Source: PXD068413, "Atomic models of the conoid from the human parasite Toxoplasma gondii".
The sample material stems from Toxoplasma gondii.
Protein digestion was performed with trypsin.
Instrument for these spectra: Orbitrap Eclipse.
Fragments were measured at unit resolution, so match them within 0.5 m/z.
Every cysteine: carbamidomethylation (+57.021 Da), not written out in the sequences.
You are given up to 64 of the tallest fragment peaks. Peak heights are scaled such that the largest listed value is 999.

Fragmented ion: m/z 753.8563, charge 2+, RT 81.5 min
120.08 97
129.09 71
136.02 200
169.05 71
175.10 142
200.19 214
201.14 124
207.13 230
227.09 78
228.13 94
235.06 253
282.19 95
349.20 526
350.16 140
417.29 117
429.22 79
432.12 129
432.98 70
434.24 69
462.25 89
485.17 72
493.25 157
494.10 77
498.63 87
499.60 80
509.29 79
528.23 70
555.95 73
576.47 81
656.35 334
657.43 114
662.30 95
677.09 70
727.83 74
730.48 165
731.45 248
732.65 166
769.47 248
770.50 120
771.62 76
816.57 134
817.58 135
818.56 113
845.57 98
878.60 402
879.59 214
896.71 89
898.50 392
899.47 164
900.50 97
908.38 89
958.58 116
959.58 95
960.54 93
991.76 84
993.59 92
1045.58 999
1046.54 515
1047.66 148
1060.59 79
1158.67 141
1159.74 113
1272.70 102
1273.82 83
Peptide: AYNIFELYCTGR (0.99)
PTMs: only the fixed ones; Monoisotopic mass: 1505.6973 Da; Bond coverage: 8 of 11; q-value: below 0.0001; From protein: Transmembrane protein (TGME49_235660, S8EWF9); Position in protein: 285-296; Organism: Toxoplasma gondii
Peak assignments:
Imm-F 120.08
Imm-Y 136.02
y(1) 175.10
a(2) 207.13
b(2) 235.06
b(3) 349.20
b(3) M+1 350.16
a(4) 434.24
b(4) 462.25
y(4) 493.25
y(5) 656.35
y(5) M+1 657.43
y(6) 769.47
y(6) M+1 770.50
y(7) 898.50
y(7) M+1 899.47
y(8) 1045.58
y(8) M+1 1046.54
y(9) 1158.67
y(9) M+1 1159.74
y(10) 1272.70
y(10) M+1 1273.82